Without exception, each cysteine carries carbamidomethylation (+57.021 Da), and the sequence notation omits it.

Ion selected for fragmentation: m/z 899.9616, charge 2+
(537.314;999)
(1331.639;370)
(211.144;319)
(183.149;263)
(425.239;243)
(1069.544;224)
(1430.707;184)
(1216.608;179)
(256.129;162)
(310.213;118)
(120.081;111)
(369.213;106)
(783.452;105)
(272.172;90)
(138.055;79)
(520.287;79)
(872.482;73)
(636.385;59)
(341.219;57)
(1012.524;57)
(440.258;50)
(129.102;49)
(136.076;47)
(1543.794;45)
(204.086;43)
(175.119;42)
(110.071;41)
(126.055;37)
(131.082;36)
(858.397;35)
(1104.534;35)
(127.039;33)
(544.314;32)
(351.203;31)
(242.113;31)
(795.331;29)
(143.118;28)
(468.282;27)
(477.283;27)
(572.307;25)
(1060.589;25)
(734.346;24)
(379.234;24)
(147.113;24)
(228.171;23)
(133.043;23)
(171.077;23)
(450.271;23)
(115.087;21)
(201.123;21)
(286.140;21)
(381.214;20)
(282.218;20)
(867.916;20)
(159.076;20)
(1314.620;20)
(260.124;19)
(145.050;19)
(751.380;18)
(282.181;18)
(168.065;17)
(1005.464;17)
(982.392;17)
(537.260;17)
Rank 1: SAPLVDFGNDFVPPAPR [almost certain]
Mods: none | Mass error: +2.0 ppm | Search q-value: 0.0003 | Species: Bos taurus | Measured neutral mass: 1797.909 Da
Marked peaks: 175.119 (y1), 272.172 (y2), 440.258 (y4), 537.314 (y5), 636.385 (y6), 783.452 (y7), 1012.524 (y9), 1069.544 (y10), 1216.608 (y11), 1331.639 (y12), 1430.707 (y13), 1543.794 (y14), 159.076 (b2), 256.129 (b3), 369.213 (b4), 468.282 (b5), 520.287 (y5-17), 1314.620 (y12-17), 351.203 (b4-18), 450.271 (b5-18), 131.082 (a2), 341.219 (a4), 183.149 (int PL-28), 211.144 (int PL), 282.181 (int APL), 310.213 (int PLV), 425.239 (int PLVD), 572.307 (int PLVDF), 120.081 (immonium F)

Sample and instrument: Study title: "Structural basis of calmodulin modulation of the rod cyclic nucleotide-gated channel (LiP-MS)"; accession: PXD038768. Material from Bos taurus was analysed. The sample: material: rod outer segment membranes. Digestion: trypsin. The instrument in this experiment was Orbitrap Exploris 480; ions were fragmented by HCD.